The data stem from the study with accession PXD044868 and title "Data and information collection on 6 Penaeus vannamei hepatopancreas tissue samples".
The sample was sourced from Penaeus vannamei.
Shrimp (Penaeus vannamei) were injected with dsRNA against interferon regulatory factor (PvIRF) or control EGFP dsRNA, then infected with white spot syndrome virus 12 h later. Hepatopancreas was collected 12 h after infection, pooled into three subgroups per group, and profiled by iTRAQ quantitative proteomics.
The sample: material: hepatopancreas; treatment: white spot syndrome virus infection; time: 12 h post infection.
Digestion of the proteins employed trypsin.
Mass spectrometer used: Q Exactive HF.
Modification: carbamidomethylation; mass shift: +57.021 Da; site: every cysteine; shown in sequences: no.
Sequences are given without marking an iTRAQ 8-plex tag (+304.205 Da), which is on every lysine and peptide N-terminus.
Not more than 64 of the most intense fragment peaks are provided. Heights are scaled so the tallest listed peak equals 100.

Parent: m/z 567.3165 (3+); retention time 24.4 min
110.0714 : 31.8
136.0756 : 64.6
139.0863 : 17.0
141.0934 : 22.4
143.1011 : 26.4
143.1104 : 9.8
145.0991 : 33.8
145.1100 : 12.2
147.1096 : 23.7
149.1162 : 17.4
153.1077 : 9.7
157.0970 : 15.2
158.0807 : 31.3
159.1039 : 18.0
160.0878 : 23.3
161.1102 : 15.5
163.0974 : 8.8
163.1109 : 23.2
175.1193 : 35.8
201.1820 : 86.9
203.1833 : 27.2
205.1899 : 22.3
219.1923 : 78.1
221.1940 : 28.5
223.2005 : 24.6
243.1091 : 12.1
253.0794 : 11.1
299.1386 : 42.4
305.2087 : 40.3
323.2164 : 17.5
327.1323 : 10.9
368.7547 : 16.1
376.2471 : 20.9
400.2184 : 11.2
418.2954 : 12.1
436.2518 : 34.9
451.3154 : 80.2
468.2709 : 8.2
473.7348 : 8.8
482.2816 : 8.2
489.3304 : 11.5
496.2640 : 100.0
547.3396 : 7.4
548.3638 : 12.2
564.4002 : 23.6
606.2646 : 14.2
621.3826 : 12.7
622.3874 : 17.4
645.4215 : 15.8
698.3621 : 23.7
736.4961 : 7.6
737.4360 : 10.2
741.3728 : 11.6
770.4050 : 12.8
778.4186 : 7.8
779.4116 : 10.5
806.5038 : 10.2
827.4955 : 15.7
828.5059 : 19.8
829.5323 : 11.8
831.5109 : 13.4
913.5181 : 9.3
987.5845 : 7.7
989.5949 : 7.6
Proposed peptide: LEKDNAMDR, probable
Modifications: only the fixed ones | Chemical formula: C57[13C]14H122N20[15N]2O23S | Precursor mass error: +5.4 ppm | Explained intensity: 5% | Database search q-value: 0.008
Fragment annotation:
- 175.1193: y1
- 606.2646: y5
- 418.2954: b1
- 547.3396: b2